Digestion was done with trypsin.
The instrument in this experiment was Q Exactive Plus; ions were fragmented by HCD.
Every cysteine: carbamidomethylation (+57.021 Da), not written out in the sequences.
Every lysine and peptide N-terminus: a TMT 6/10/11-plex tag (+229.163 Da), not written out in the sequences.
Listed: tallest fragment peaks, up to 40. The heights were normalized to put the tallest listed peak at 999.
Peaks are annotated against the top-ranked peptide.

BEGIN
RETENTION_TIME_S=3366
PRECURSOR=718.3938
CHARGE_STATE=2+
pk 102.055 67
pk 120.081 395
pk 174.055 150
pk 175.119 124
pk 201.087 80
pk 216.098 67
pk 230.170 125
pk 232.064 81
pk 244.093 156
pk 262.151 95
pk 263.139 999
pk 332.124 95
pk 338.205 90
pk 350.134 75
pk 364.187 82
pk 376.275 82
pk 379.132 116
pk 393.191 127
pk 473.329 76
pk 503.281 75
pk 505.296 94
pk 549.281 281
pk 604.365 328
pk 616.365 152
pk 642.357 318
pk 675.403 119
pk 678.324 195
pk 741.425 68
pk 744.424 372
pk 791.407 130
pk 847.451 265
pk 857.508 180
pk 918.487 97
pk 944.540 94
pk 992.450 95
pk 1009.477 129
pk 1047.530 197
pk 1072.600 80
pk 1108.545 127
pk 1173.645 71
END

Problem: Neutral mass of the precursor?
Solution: 1434.773 Da, from (m/z − 1.00728) × 2.

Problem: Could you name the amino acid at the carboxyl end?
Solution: Phenylalanine, written F.

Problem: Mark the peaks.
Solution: 263.139 [y2 +PF], 364.187 [y3 +T], 503.281 [b2 +SW], 616.365 [b3 +L], 744.424 [b4 +Q], 857.508 [b5 +I], 944.540 [b6 +S], 1072.600 [b7 +Q], 1173.645 [b8 +T], 120.081 [F immonium], 230.170 [cleaved tag]

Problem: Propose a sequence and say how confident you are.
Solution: SWLQISQTPF, probability 99%

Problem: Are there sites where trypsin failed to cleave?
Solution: Zero missed sites.

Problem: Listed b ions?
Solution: b2, b3, b4, b5, b6, b7 and b8.

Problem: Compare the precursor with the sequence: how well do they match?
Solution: The calculated m/z is 718.3928, so the error is +1.4 ppm.